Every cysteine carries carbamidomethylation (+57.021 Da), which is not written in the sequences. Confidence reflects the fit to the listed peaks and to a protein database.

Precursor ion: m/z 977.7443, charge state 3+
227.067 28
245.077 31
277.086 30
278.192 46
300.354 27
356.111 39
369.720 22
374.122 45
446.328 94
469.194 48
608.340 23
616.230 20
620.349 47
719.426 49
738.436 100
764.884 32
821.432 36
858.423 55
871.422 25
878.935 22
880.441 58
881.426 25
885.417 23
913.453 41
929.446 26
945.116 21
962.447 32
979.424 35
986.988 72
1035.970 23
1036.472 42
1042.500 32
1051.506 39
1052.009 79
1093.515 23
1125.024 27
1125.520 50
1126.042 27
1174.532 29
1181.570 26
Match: EDELM(ox)EFS(ph)DLES(ph)DSEEK(+4)PCAK(+4)PR(+6) [0.90]
Modifications: oxidation on M5, phosphorylation on S8, phosphorylation on S12, a SILAC label on K17, a SILAC label on K21 and a heavy SILAC label on R23
Chemical formula: C107[13C]6H171[2H]8N29O53P2S2
Intensity explained: 38%
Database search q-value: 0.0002
Protein: Chromodomain-helicase-DNA-binding protein 7 (CHD7, Q9P2D1)
Organism: Homo sapiens
Measured neutral mass: 2930.211 Da
Order taken from the database: E1-D2, L4-D13, S14-K17, P18-K21, P22-R23
Ions assigned:
- b2-H2O, 227.067
- b2, 245.077
- y2, 278.192
- b3-H2O, 356.111
- y6^2+, 369.720
- b3, 374.122
- b4-H2O, 469.194
- y10^2+, 608.340
- b5-H2O, 616.230
- y6, 738.436
- y13-H3PO4^2+, 764.884
- y14-H3PO4^2+, 821.432
- y15-H3PO4^2+, 878.935
- y16-H3PO4^2+, 962.447
- y17-H3PO4^2+, 1035.970
- y17-H3PO4^2+ 13C, 1036.472

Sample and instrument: The sample material stems from Homo sapiens. Experimental condition: strain: Jurkat (CD22BBz CAR clone) co-incubated with NALM6; material: cells; time: 15 min co-incubation; extract: phosphopeptides (TiO2 and Fe-NTA enrichment); fraction: high pH fraction 6. Digestion protease: trypsin. Recorded with HCD fragmentation (instrument: Q Exactive HF-X).